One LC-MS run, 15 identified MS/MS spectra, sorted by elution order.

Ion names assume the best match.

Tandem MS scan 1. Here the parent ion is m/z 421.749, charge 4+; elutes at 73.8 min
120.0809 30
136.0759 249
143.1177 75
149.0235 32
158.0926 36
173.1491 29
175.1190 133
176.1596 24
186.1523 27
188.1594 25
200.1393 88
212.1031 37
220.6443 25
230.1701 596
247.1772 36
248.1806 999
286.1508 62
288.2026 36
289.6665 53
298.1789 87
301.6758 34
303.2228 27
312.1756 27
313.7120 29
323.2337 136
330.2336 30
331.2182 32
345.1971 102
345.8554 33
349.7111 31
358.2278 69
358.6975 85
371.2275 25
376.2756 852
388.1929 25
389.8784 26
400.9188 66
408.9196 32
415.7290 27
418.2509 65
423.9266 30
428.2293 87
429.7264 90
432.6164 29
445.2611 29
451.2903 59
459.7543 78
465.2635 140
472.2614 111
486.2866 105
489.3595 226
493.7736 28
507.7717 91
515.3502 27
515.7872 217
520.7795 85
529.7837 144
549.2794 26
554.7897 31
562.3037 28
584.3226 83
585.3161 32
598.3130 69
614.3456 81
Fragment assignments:
230.17: intact tag
313.71: y3++
349.71: b4++
376.28: y1+
428.23: b2-NH3+
429.73: b5++
445.26: b2+
489.36: y2+
520.78: b7-H2O++
529.78: b7++
598.31: b8++
Peptide matches:
1. (+229.16)-SQRPC(+57.02)VTHIK(+229.16) [98%]
Modifications: a TMT 6/10/11-plex tag on the N-terminus, carbamidomethylation on C5 and a TMT 6/10/11-plex tag on K10
Calculated monoisotopic mass: 1682.9656 Da
Bonds covered: 6 of 9

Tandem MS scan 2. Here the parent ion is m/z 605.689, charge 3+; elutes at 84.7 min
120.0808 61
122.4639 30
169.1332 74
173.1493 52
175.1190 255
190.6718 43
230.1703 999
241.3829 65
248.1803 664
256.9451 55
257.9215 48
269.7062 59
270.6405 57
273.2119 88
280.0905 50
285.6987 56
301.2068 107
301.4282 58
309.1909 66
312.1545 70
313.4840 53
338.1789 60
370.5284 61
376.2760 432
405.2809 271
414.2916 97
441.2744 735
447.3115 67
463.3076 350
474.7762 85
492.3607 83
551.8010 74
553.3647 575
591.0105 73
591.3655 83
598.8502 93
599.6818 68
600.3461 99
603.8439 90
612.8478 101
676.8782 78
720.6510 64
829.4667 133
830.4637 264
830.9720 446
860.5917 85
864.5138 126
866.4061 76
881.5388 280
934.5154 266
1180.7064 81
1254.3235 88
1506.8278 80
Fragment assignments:
230.17: intact tag
273.21: a1+
285.70: b3++
301.21: b1+
312.15: internal PVD
376.28: y1+
414.29: b2+
441.27: b6++
463.31: y2+
553.36: b3-NH3+
591.37: y3+
599.68: precursor-H2O+++
603.84: b9-H2O++
612.85: b9++
676.88: b10++
864.51: b6-NH3+
881.54: b6+
934.52: y6+
Peptide matches:
1. (+229.16)-ALRPVDQNTQSK(+229.16) [99%]
Modifications: a TMT 6/10/11-plex tag on the N-terminus and a TMT 6/10/11-plex tag on K12
Calculated monoisotopic mass: 1814.0416 Da
Bonds covered: 7 of 11

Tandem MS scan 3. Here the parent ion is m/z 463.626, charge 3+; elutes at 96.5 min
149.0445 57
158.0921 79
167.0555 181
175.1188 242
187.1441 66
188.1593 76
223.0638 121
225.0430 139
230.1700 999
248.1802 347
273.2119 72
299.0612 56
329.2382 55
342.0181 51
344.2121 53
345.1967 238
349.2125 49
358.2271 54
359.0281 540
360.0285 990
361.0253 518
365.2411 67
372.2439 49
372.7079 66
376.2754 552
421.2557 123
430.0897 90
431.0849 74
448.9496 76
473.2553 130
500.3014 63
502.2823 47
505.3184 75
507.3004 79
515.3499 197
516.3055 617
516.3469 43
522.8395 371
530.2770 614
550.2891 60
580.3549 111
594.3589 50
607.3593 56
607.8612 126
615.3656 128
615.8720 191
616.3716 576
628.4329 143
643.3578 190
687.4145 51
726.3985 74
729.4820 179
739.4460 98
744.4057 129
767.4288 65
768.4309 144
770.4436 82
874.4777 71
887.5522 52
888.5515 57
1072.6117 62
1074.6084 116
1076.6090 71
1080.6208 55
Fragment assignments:
230.17: intact tag
345.20: b1+
365.24: y4-NH3++
376.28: y1+
473.26: b2+
502.28: a3+
507.30: b7++
515.35: y2-NH3+
522.84: y7++
530.28: b3+
615.37: a4+
628.43: y3-NH3+
643.36: b4+
726.40: b5-H2O+
729.48: y4-NH3+
744.41: b5+
Peptide matches:
1. (+229.16)-DQGITLRK(+229.16) [99%]
Modifications: a TMT 6/10/11-plex tag on the N-terminus and a TMT 6/10/11-plex tag on K8
Calculated monoisotopic mass: 1387.8553 Da
Bonds covered: 6 of 7

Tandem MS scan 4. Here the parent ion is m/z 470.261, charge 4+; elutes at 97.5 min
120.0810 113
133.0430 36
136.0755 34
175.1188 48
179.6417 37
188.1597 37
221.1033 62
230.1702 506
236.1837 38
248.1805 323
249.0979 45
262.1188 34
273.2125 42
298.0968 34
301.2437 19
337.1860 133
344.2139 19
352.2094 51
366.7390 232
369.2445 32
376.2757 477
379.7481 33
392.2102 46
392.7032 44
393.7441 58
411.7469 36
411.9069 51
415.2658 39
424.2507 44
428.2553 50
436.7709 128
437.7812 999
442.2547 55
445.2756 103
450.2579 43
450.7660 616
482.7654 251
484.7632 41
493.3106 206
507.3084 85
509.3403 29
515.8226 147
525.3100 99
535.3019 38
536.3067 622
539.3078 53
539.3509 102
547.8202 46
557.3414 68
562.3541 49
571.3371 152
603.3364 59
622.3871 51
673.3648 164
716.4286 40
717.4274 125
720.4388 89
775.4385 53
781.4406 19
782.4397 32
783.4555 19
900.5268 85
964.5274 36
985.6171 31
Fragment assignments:
120.08: F immonium
133.04: C(cam) immonium
230.17: intact tag
337.19: y3++
352.21: b4++
376.28: y1+
392.70: y4-NH3++
482.77: b6++
536.31: y2+
539.31: b7++
539.35: b3-NH3+
603.34: b8++
673.36: y3+
900.53: b6-CH4SO+
964.53: b6+
Peptide matches:
1. (+229.16)-RLGM(+15.99)FNIQHC(+57.02)K(+229.16) [99%]
Modifications: a TMT 6/10/11-plex tag on the N-terminus, oxidation on M4, carbamidomethylation on C10 and a TMT 6/10/11-plex tag on K11
Calculated monoisotopic mass: 1877.0170 Da
Bonds covered: 6 of 10

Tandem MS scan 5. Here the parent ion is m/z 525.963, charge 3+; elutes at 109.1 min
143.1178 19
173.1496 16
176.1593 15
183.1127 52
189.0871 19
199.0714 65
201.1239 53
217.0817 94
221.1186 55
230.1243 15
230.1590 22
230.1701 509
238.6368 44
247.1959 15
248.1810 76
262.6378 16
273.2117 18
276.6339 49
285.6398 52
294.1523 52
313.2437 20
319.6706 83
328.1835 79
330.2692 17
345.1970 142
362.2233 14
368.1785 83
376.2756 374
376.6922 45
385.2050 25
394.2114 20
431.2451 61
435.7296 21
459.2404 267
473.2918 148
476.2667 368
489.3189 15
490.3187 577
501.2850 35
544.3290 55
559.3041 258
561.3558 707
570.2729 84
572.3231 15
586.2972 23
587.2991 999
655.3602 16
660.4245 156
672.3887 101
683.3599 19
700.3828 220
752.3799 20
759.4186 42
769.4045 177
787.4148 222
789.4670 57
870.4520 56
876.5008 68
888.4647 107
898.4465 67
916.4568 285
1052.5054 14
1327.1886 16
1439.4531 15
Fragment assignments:
183.11: internal LS-H2O
189.09: internal SE-CO
199.07: internal SE-H2O
201.12: internal LS
217.08: internal SE
230.17: intact tag
345.20: b1+
376.28: y1+
431.25: a2+
459.24: b2+
473.29: y2-NH3+
490.32: y2+
544.33: y3-NH3+
559.30: a3+
561.36: y3+
570.27: b3-NH3+
587.30: b3+
660.42: y4+
672.39: a4+
683.36: b4-NH3+
700.38: b4+
759.42: a5+
769.40: b5-H2O+
787.41: b5+
789.47: y5+
876.50: y6+
888.46: a6+
898.45: b6-H2O+
916.46: b6+
Peptide matches:
1. (+229.16)-DNQLSEVANK(+229.16) [99%]
Modifications: a TMT 6/10/11-plex tag on the N-terminus and a TMT 6/10/11-plex tag on K10
Calculated monoisotopic mass: 1574.8670 Da
Bonds covered: 9 of 9

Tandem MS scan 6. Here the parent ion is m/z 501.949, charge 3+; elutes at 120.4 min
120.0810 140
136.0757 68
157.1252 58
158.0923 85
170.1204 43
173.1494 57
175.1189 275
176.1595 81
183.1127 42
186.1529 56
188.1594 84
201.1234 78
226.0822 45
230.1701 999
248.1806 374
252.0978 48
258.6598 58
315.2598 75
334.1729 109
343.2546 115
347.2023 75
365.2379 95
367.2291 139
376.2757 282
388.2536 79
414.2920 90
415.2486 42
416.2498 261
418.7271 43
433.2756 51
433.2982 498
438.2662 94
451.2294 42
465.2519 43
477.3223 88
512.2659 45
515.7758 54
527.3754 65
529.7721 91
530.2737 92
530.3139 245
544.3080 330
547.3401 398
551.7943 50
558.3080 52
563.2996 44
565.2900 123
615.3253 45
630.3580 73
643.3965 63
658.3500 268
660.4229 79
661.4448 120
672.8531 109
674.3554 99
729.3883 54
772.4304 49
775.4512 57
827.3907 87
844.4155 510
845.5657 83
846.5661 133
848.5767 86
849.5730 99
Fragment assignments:
230.17: intact tag
376.28: y1+
388.25: a1+
416.25: b1+
433.30: y2+
530.31: y3-NH3+
544.31: b2+
547.34: y3+
630.36: a3+
643.40: y4-NH3+
658.35: b3+
660.42: y4+
729.39: b4+
775.45: y5+
827.39: b5-NH3+
844.42: b5+
Peptide matches:
1. (+229.16)-WQNADLNGK(+229.16) [99%]
Modifications: a TMT 6/10/11-plex tag on the N-terminus and a TMT 6/10/11-plex tag on K9
Calculated monoisotopic mass: 1502.8247 Da
Bonds covered: 8 of 8

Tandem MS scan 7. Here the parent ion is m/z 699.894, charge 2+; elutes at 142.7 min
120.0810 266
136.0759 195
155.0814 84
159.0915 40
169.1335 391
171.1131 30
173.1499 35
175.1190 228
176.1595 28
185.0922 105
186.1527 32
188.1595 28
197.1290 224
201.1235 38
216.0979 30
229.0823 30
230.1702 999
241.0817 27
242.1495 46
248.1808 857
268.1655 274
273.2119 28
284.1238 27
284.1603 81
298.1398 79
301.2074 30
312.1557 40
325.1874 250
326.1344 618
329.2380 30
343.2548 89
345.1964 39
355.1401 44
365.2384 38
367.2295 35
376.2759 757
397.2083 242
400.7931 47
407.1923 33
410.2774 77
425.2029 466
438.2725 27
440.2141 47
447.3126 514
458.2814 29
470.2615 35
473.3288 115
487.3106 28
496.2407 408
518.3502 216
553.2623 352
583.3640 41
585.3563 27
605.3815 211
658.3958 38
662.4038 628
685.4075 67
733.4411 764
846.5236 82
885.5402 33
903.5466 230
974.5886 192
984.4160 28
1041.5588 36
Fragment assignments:
169.13: internal PV-CO
171.11: internal VA
197.13: internal PV
216.10: internal AGS
229.08: b2+
230.17: intact tag
242.15: internal AGI
268.17: internal PVA
298.14: a3+
312.16: internal DPV
325.19: internal PVAG
326.13: b3+
376.28: y1+
397.21: a4+
407.19: b4-H2O+
425.20: b4+
438.27: internal PVAGI
447.31: y2+
496.24: b5+
518.35: y3+
553.26: b6+
605.38: y4+
662.40: y5+
733.44: y6+
846.52: y7+
885.54: y8-H2O+
903.55: y8+
974.59: y9+
Peptide matches:
1. (+42.01)-ADPVAGIAGSAAK(+229.16) [99%]
Modifications: acetylation on the N-terminus and a TMT 6/10/11-plex tag on K13
Calculated monoisotopic mass: 1397.7717 Da
Bonds covered: 11 of 12

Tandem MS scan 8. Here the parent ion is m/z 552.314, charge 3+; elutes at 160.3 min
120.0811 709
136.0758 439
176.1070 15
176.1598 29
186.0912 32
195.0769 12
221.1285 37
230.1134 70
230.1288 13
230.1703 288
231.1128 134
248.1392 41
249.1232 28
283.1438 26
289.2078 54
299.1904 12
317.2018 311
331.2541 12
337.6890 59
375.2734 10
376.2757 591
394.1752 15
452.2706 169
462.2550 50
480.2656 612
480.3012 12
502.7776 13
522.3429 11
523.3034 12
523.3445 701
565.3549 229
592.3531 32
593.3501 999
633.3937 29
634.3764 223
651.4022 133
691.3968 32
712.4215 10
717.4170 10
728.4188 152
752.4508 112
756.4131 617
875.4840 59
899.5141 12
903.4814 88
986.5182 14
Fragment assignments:
120.08: F immonium
136.08: Y immonium
221.13: internal FT-CO
230.11: internal TQ
230.17: intact tag
231.11: internal FT-H2O
249.12: internal FT
289.21: a1+
317.20: b1+
376.28: y1+
452.27: a2+
462.26: b2-H2O+
480.27: b2+
523.34: y2+
565.35: a3+
593.35: b3+
633.39: y3-H2O+
634.38: y3-NH3+
651.40: y3+
728.42: a4+
752.45: y4+
756.41: b4+
875.48: a5+
899.51: y5+
903.48: b5+
986.52: b6-H2O+
Peptide matches:
1. (+229.16)-SYLYFTQFK(+229.16) [99%]
Modifications: a TMT 6/10/11-plex tag on the N-terminus and a TMT 6/10/11-plex tag on K9
Calculated monoisotopic mass: 1653.9172 Da
Bonds covered: 8 of 8

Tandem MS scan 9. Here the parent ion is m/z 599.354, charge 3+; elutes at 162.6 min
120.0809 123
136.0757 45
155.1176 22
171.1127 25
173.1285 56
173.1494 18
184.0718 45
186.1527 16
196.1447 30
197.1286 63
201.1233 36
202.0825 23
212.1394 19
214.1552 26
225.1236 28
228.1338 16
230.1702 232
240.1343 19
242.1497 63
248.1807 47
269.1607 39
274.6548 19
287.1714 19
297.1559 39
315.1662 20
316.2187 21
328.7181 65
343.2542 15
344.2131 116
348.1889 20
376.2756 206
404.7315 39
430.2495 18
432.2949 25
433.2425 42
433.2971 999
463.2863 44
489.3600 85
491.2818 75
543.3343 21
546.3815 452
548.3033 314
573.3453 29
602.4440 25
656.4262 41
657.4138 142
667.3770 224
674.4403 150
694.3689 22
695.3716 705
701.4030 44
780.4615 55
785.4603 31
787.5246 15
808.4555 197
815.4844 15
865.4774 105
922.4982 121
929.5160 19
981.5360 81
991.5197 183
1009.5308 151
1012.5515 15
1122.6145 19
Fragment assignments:
120.08: F immonium
171.11: internal IG
173.13: internal SL-CO
184.07: internal GGS-H2O
201.12: internal SL
202.08: internal GGS
214.16: internal LQ-CO
228.13: internal IGG
230.17: intact tag
242.15: internal LQ
315.17: internal IGGS
316.22: a1+
344.21: b1+
376.28: y1+
433.30: y2+
463.29: a2+
491.28: b2+
546.38: y3+
548.30: b3+
656.43: y4-H2O+
657.41: y4-NH3+
667.38: a4+
674.44: y4+
695.37: b4+
780.46: a5+
787.52: y5+
808.46: b5+
865.48: b6+
922.50: b7+
981.54: a8+
991.52: b8-H2O+
1009.53: b8+
1122.61: b9+
Peptide matches:
1. (+229.16)-NFGFIGGSLQIGK(+229.16) [99%]
Modifications: a TMT 6/10/11-plex tag on the N-terminus and a TMT 6/10/11-plex tag on K13
Calculated monoisotopic mass: 1795.0398 Da
Bonds covered: 12 of 12

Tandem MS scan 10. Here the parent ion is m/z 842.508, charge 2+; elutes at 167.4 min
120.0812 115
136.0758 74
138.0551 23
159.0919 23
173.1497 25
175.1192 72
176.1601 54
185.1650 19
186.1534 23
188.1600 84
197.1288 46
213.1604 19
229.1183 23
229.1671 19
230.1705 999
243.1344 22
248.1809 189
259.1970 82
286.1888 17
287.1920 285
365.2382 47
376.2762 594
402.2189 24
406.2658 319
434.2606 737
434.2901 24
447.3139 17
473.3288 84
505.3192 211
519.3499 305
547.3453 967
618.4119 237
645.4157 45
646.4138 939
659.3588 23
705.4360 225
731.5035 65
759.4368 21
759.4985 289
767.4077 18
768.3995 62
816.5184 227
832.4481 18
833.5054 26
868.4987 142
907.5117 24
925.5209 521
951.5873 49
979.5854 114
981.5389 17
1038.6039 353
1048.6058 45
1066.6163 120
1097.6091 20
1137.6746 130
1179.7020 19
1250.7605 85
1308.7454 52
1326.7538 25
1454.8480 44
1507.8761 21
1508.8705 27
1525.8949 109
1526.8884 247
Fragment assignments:
120.08: F immonium
136.08: Y immonium
185.17: internal LV-CO
213.16: internal LV
230.17: intact tag
243.13: internal LE
259.20: a1+
287.19: b1+
376.28: y1+
406.27: a2+
434.26: b2+
505.32: y2+
519.35: a3+
547.35: b3+
646.41: b4+
705.44: y4+
731.50: a5+
759.50: b5+
816.52: b6+
833.51: precursor-H2O++
868.50: y5+
907.51: y6-H2O+
925.52: y6+
951.59: a7+
979.59: b7+
1038.60: y7+
1048.61: b8-H2O+
1066.62: b8+
1137.67: y8+
1179.70: b9+
1250.76: y9+
1308.75: b10+
Peptide matches:
1. (+229.16)-GFLVIGYSLEK(+229.16) [99%]
Modifications: a TMT 6/10/11-plex tag on the N-terminus and a TMT 6/10/11-plex tag on K11
Calculated monoisotopic mass: 1683.0013 Da
Bonds covered: 10 of 10

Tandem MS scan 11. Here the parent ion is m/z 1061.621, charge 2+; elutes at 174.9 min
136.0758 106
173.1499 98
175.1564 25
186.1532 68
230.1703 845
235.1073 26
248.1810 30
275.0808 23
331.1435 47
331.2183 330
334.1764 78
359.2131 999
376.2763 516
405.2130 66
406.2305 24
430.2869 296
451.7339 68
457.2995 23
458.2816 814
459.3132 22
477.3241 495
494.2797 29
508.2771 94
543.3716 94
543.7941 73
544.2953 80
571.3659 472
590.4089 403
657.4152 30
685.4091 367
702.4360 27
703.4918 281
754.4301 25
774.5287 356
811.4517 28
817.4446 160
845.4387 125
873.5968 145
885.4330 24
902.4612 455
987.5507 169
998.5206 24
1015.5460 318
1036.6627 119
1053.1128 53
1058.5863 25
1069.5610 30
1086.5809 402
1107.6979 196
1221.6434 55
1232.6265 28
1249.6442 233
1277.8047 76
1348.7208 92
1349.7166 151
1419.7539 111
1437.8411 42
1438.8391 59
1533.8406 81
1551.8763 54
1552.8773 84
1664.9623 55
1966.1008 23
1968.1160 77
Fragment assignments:
136.08: Y immonium
230.17: intact tag
235.11: internal AY
275.08: internal NC(+57.02)
331.14: internal C(+57.02)GI
331.22: a1+
334.18: internal AYV
359.21: b1+
376.28: y1+
405.21: internal GIAY
430.29: a2+
458.28: b2+
459.31: y2-H2O+
477.32: y2+
543.37: a3+
571.37: b3+
590.41: y3+
657.42: a4+
685.41: b4+
703.49: y4+
774.53: y5+
817.44: a5+
845.44: b5+
873.60: y6+
885.43: b6-NH3+
902.46: b6+
987.55: a7+
998.52: b7-NH3+
1015.55: b7+
1036.66: y7+
1053.11: precursor-NH3++
1058.59: a8+
1069.56: b8-NH3+
1086.58: b8+
1107.70: y8+
1221.64: a9+
1232.63: b9-NH3+
1249.64: b9+
1277.80: y10+
1348.72: b10+
1349.72: b10+ isotope
1419.75: b11+
1437.84: y11+
1438.84: y11+ isotope
1551.88: y12+
1552.88: y12+ isotope
1664.96: y13+
Peptide matches:
1. (+229.16)-EVLNC(+57.02)GIAYVALLTK(+229.16) [99%]
Modifications: a TMT 6/10/11-plex tag on the N-terminus, carbamidomethylation on C5 and a TMT 6/10/11-plex tag on K15
Calculated monoisotopic mass: 2121.2273 Da
Bonds covered: 14 of 14

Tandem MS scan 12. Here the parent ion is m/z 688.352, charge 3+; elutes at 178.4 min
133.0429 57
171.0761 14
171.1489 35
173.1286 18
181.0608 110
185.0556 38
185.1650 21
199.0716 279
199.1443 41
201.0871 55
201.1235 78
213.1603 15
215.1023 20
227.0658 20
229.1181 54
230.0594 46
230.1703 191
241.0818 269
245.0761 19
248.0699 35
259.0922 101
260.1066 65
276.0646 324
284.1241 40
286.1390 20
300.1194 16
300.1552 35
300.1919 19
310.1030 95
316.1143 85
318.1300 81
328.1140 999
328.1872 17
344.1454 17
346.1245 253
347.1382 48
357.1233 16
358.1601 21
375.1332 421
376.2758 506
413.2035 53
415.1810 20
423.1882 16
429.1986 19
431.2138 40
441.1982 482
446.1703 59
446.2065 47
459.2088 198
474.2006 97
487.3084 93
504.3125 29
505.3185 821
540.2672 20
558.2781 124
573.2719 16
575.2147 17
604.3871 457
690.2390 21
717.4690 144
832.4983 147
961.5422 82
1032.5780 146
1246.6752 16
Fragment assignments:
133.04: C(cam) immonium
171.15: internal VV-CO
173.13: internal SL-CO
185.17: internal LV-CO
199.14: internal VV
201.09: internal AE
201.12: internal SL
213.16: internal LV
215.10: internal DV
227.07: internal ED-H2O
229.12: internal DL
230.17: intact tag
241.08: b2-H2O+
245.08: internal ED
248.07: internal C(+57.02)D-CO
259.09: b2+
260.11: internal VC(+57.02)
276.06: internal C(+57.02)D
286.14: internal DVA
300.16: internal VAE
300.19: internal SLV
316.11: internal AED
318.13: a3+
328.11: b3-H2O+
328.19: internal DLV
346.12: b3+
358.16: internal EDL
375.13: internal VC(+57.02)D
376.28: y1+
415.18: internal DVAE
429.20: internal AEDL
431.21: a4+
441.20: b4-H2O+
446.17: internal C(+57.02)DVA
459.21: b4+
474.20: internal VVC(+57.02)D
487.31: y2-H2O+
505.32: y2+
540.27: b5-H2O+
558.28: b5+
604.39: y3+
717.47: y4+
832.50: y5+
961.54: y6+
1032.58: y7+
1246.68: y9+
Peptide matches:
1. (+42.01)-SESLVVC(+57.02)DVAEDLVEK(+229.16) [99%]
Modifications: acetylation on the N-terminus, carbamidomethylation on C7 and a TMT 6/10/11-plex tag on K16
Calculated monoisotopic mass: 2062.0343 Da
Bonds covered: 12 of 15

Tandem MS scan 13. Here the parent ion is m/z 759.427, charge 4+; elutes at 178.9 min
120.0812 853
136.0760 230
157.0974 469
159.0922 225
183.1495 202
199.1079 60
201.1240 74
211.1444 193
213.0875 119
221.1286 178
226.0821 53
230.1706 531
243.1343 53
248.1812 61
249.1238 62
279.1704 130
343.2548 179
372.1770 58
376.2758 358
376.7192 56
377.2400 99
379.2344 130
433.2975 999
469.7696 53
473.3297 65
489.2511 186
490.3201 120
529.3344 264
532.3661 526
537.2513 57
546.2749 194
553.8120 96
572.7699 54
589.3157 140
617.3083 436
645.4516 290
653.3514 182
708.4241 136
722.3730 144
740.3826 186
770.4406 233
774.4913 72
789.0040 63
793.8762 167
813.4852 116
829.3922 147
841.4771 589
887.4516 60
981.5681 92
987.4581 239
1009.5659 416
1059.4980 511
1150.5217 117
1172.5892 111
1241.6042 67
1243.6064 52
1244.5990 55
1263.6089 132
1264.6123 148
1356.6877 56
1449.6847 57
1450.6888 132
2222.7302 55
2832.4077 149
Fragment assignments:
159.09: W immonium
230.17: intact tag
343.25: b1+
372.18: internal IEE
376.28: y1+
379.23: y5-NH3++
433.30: y2+
529.33: b2+
532.37: y3+
645.45: y4+
770.44: b5+
774.49: y5+
813.49: a6+
841.48: b6+
981.57: a8+
1009.57: b8+
Peptide matches:
1. (+229.16)-LWPSGAPAPLVSIEELENQELVGK(+229.16) [90%]
Modifications: a TMT 6/10/11-plex tag on the N-terminus and a TMT 6/10/11-plex tag on K24
Calculated monoisotopic mass: 3033.6792 Da
Bonds covered: 10 of 23

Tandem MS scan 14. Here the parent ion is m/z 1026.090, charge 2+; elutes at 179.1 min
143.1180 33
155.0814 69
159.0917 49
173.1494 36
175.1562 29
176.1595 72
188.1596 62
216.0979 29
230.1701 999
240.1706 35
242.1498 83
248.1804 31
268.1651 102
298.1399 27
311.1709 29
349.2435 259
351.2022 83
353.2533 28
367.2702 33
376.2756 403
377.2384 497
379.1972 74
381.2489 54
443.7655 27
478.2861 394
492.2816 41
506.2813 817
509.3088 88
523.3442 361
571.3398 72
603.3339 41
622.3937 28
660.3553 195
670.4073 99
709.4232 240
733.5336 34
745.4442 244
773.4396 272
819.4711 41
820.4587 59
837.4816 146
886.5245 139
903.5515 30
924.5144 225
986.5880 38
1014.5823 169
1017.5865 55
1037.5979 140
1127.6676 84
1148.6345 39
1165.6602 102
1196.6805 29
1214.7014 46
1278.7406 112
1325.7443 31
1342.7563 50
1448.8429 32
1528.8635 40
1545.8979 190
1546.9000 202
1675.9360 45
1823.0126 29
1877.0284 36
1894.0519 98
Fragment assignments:
155.08: internal PG
159.09: W immonium
216.10: internal SQ
230.17: intact tag
242.15: internal LQ
268.17: internal PGI
349.24: a1+
376.28: y1+
377.24: b1+
381.25: internal PGIL
478.29: a2+
506.28: b2+
509.31: internal PGILQ
523.34: y2+
603.33: b3+
622.39: internal PGILQL
660.36: b4+
709.42: y3+
745.44: a5+
773.44: b5+
819.47: y4-H2O+
820.46: y4-NH3+
837.48: y4+
886.52: b6+
924.51: y5+
986.59: a7+
1014.58: b7+
1037.60: y6+
1127.67: b8+
1148.63: y7-NH3+
1165.66: y7+
1196.68: b9-H2O+
1214.70: b9+
1278.74: y8+
1342.76: b10+
1448.84: y10+
1545.90: y11+
1546.90: y11+ isotope
Peptide matches:
1. (+229.16)-FEPGILQLSQWFK(+229.16) [99%]
Modifications: a TMT 6/10/11-plex tag on the N-terminus and a TMT 6/10/11-plex tag on K13
Calculated monoisotopic mass: 2050.1657 Da
Bonds covered: 12 of 12

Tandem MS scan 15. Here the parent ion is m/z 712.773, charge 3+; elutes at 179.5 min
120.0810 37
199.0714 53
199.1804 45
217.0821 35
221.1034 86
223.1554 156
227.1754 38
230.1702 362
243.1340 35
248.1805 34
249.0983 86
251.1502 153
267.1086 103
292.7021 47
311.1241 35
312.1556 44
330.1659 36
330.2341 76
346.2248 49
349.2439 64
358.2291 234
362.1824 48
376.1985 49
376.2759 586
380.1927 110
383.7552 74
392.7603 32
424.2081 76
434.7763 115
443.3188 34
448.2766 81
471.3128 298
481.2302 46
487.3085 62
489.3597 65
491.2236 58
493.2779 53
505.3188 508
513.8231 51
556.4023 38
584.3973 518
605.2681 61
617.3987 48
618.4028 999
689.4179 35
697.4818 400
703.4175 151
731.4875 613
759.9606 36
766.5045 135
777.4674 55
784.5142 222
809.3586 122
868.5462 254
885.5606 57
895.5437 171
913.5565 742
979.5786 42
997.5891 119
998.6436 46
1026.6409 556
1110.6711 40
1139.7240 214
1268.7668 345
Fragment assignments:
199.07: internal SE-H2O
199.18: internal LL-CO
217.08: internal SE
223.16: internal HL-CO
227.18: internal LL
230.17: intact tag
243.13: internal EL
249.10: internal EH-H2O
251.15: internal HL
267.11: internal EH
312.16: internal LSE-H2O
330.17: internal LSE
330.23: a1+
358.23: b1+
362.18: internal LEH-H2O
376.28: y1+
380.19: internal LEH
434.78: y5++
443.32: a2+
471.31: b2+
487.31: y2-H2O+
493.28: internal LLEH
505.32: y2+
556.40: a3+
584.40: b3+
618.40: y3+
697.48: b4+
703.42: b10++
731.49: y4+
759.96: b11++
766.50: b5-H2O+
784.51: b5+
868.55: y5+
885.56: a6+
895.54: b6-H2O+
913.56: b6+
979.58: y6-H2O+
997.59: y6+
998.64: a7+
1026.64: b7+
1110.67: y7+
1139.72: b8+
1268.77: b9+
Peptide matches:
1. (+229.16)-QLLLSELLEHLLEK(+229.16) [99%]
Modifications: a TMT 6/10/11-plex tag on the N-terminus and a TMT 6/10/11-plex tag on K14
Calculated monoisotopic mass: 2135.2971 Da
Bonds covered: 13 of 13

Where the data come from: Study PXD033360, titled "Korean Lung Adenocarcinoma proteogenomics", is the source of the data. The origin of the sample is Homo sapiens. The peptides come from proteins digested with trypsin. Instrument and fragmentation method: Q Exactive, HCD.